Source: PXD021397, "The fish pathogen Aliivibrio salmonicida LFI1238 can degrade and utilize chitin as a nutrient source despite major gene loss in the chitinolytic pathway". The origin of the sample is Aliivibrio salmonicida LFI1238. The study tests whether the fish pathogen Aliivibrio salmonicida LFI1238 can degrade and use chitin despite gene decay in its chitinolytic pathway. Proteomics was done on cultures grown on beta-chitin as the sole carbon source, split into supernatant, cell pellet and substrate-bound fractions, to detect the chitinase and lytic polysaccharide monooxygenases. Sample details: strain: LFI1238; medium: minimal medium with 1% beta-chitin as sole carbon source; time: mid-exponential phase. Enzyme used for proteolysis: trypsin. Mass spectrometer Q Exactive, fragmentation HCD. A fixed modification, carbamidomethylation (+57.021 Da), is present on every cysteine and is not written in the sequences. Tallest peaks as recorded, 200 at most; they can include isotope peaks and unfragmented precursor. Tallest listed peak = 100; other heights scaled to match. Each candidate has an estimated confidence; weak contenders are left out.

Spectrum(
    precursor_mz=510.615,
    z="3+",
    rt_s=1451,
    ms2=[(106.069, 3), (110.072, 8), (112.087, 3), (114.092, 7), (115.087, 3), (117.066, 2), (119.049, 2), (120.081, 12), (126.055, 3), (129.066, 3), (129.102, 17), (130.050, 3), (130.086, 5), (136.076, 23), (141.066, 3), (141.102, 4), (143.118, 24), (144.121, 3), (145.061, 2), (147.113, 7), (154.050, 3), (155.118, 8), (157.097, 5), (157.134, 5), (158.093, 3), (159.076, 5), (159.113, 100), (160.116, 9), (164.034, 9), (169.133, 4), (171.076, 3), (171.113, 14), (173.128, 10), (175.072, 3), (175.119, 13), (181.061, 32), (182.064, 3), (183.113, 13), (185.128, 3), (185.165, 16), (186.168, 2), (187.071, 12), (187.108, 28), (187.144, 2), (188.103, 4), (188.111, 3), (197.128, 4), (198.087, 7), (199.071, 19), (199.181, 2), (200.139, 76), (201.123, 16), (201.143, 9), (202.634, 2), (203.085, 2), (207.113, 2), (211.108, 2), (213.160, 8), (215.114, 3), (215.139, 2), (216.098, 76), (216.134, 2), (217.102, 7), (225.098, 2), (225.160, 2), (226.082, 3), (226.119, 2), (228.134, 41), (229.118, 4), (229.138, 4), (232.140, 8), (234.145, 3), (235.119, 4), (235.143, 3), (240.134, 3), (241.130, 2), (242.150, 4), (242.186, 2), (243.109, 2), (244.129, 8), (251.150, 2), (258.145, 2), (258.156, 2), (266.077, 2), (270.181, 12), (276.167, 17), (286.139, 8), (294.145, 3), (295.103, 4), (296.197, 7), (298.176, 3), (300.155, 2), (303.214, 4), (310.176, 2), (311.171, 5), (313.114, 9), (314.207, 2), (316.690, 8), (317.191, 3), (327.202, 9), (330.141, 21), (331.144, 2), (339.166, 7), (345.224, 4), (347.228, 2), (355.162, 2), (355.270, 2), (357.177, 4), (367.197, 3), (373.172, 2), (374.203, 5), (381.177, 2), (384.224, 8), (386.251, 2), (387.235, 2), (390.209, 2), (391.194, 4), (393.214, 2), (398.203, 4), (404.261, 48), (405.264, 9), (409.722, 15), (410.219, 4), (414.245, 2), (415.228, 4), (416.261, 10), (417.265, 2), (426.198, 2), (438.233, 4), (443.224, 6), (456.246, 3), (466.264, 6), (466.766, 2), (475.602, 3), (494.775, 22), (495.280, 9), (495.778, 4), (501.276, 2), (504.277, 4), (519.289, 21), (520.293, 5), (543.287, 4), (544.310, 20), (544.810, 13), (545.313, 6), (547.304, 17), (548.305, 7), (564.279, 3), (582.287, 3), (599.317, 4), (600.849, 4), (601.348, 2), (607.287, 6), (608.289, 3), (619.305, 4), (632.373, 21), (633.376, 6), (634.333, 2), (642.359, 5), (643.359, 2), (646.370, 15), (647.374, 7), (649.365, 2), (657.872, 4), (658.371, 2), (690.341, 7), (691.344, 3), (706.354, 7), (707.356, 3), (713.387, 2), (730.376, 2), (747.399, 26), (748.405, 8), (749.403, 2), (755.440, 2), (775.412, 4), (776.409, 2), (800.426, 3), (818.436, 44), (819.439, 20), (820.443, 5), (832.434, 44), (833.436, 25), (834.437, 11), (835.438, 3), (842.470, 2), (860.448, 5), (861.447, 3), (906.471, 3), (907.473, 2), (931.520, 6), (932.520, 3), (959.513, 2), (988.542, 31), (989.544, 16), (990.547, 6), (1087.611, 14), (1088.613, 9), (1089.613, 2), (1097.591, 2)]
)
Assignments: 147.113 = y_1; 303.214 = y_2; 404.261 = y_3; 202.634 = y_3²⁺; 519.289 = y_4; 632.373 = y_5; 316.690 = y_5²⁺; 747.399 = y_6; 374.203 = y_6²⁺; 818.436 = y_7; 409.722 = y_7²⁺; 931.520 = y_8; 466.264 = y_8²⁺; 988.542 = y_9; 494.775 = y_9²⁺; 1087.611 = y_10; 544.310 = y_10²⁺; 600.849 = y_11²⁺; 657.872 = y_12²⁺; 216.098 = b_2; 330.141 = b_3; 443.224 = b_4; 599.317 = b_6; 129.102 = y_1-H2O; 130.086 = y_1-NH3; 386.251 = y_3-H2O; 387.235 = y_3-NH3; 501.276 = y_4-H2O; 730.376 = y_6-NH3; 800.426 = y_7-H2O; 649.365 = y_12-NH3²⁺; 713.387 = y_13-NH3²⁺; 198.087 = b_2-H2O; 199.071 = b_2-NH3; 313.114 = b_3-NH3; 426.198 = b_4-NH3; 582.287 = b_6-NH3; 188.103 = a_2; 415.228 = a_4; 242.150 = int(GIA); 270.181 = int(IVG); 300.155 = int(IAD); 327.202 = int(NIV); 357.177 = int(GIAD); 384.224 = int(NIVG); 112.087 = imm. R-NH3; 217.102 = b_2 isotope; 317.191 = y_5²⁺ isotope; 331.144 = b_3 isotope; 405.264 = y_3 isotope; 466.766 = y_8²⁺ isotope; 495.280 = y_9²⁺ isotope; 495.778 = y_9²⁺ 2nd isotope; 520.293 = y_4 isotope; 544.810 = y_10²⁺ isotope; 545.313 = y_10²⁺ 2nd isotope; 601.348 = y_11²⁺ isotope; 633.376 = y_5 isotope; 658.371 = y_12²⁺ isotope; 748.405 = y_6 isotope; 749.403 = y_6 2nd isotope; 932.520 = y_8 isotope; 989.544 = y_9 isotope; 990.547 = y_9 2nd isotope; 1088.613 = y_10 isotope; 1089.613 = y_10 2nd isotope
Rank 1: SQNIVGIADIDTRK (near certain, 99%)
Modified residues: none
Theoretical neutral mass: 1528.8209 Da
Share of listed intensity explained: 40%
Cleavages seen: 12 of 13
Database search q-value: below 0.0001
Taxon: Aliivibrio salmonicida
Precursor neutral mass: 1528.823 Da
Residues whose order the peaks leave open: S1-Q2
Probably mixed in: ISIVEVM[Oxidation]GR, 2+, precursor 510.28. Ions: 175.119 = y_1; 201.123 = b_2; 232.140 = y_2; 314.207 = b_3; 607.287 = y_5; 706.354 = y_6; 819.439 = y_7; 906.471 = y_8